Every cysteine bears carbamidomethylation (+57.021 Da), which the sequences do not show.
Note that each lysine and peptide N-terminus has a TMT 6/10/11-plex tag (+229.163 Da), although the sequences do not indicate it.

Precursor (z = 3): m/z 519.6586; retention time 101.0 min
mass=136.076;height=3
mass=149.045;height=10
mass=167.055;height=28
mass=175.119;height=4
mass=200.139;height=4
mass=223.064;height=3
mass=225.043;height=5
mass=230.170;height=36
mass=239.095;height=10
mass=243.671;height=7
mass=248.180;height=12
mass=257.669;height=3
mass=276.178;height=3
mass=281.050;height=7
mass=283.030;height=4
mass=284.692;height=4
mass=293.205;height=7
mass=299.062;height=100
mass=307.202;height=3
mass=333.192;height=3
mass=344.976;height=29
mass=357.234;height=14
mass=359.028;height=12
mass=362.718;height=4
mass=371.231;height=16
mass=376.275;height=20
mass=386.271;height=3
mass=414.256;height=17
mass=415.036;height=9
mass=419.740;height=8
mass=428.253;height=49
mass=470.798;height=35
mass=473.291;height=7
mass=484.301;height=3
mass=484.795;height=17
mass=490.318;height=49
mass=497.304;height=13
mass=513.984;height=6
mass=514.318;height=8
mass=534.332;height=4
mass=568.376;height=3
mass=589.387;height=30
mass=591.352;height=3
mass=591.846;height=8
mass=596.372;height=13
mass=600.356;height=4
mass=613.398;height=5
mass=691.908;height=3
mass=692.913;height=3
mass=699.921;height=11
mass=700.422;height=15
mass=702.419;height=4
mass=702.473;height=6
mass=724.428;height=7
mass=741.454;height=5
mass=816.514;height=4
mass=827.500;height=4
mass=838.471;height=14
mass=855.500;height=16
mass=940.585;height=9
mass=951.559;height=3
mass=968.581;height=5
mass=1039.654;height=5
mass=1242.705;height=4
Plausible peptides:
1) RQVQNLVNK: almost certain
Calculated monoisotopic mass: 1555.9564 Da
Error: -1.6 ppm
Backbone bonds with an ion: 8 of 8
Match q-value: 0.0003
Order not shown by the fragments: none
Peaks accounted for:
230.170: cleaved tag
257.669: b2 2+
307.202: b3 2+
362.718: b4-NH3 2+
371.231: b4 2+
376.275: y1
386.271: b1
419.740: b5-NH3 2+
428.253: b5 2+
473.291: y2-NH3
484.795: b6 2+
490.318: y2
497.304: b2-NH3
513.984: precursor-NH3 3+
514.318: precursor-NH3 3+ iso1
534.332: b7 2+
589.387: y3
591.352: b8 2+
596.372: b3-NH3
613.398: b3
702.473: y4
724.428: b4-NH3
741.454: b4
816.514: y5
827.500: a5
838.471: b5-NH3
855.500: b5
940.585: a6
951.559: b6-NH3
968.581: b6

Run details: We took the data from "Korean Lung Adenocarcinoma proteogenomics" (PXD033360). The sample material stems from Homo sapiens. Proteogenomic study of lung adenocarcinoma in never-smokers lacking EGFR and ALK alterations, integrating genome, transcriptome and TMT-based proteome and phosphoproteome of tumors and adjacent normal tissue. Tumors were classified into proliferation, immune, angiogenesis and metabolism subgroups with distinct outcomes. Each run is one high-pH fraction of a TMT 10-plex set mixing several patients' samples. Cryo-pulverized tissue lysed in 8 M urea, reduced, alkylated, LysC/trypsin digested, TMT 10-plex labelled, high-pH reversed-phase fractionated (24 fractions), nanoLC C18 50 cm, 180 min gradient, Q Exactive DDA HCD. Enzyme: trypsin. Measured on Q Exactive (HCD).